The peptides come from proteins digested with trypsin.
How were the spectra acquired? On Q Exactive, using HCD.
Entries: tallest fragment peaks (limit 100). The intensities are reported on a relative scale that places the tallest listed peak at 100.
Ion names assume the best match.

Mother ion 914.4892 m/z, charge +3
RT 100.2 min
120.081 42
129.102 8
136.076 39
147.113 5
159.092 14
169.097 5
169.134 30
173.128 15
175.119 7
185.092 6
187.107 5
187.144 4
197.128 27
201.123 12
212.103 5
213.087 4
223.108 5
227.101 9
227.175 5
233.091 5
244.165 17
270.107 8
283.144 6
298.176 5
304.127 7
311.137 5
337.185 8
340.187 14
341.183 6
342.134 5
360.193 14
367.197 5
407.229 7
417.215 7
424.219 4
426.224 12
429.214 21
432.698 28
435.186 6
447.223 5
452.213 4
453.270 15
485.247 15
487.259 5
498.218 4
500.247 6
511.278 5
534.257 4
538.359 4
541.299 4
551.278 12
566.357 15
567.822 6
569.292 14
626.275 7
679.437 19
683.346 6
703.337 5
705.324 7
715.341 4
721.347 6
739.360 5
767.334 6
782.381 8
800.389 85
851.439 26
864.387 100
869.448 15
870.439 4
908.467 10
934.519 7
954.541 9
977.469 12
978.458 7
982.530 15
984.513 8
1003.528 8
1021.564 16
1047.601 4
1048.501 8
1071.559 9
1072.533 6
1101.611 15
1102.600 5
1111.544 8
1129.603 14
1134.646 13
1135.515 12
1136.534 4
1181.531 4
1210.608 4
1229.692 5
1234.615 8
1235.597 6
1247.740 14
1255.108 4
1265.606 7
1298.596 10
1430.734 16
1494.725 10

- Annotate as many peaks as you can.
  [(136.076, "imm. Y"), (173.128, "a2"), (175.119, "y1"), (201.123, "b2"), (270.107, "GPD internal"), (298.176, "LPS internal"), (337.185, "b4-H2O"), (340.187, "PEL internal"), (360.193, "PVY internal"), (432.698, "y7++"), (447.223, "PVYS internal"), (452.213, "b5-H2O"), (453.270, "PELI internal"), (487.259, "y4-CH4SO"), (541.299, "a6"), (551.278, "b6-H2O"), (566.357, "PELII internal"), (569.292, "b6"), (679.437, "PELIIL internal"), (703.337, "y6-CH4SO"), (739.360, "y13-NH3++"), (767.334, "y6"), (800.389, "y7-CH4SO"), (864.387, "y7"), (908.467, "b9"), (977.469, "y8"), (984.513, "y9-CH4SO"), (1021.564, "b10"), (1048.501, "y9"), (1134.646, "b11"), (1298.596, "y11"), (1430.734, "y13-CH4SO"), (1494.725, "y13")]

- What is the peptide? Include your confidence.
  SLGPDVPELIILPVYSALPSEM[+15.9949]QTR, high, 99%

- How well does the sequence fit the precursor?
  By calculation the m/z is 914.4858, which means an error of +3.7 ppm.

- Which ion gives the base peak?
  Ion y7 is the peak at m/z 864.387: the last 7 residues (PSEMQTR), charge 1+.

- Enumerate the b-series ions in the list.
  b2, b6, b9, b10 and b11.

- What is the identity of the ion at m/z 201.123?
  mz=201.123; ion=b2; description=the first 2 residues (SL), charge 1+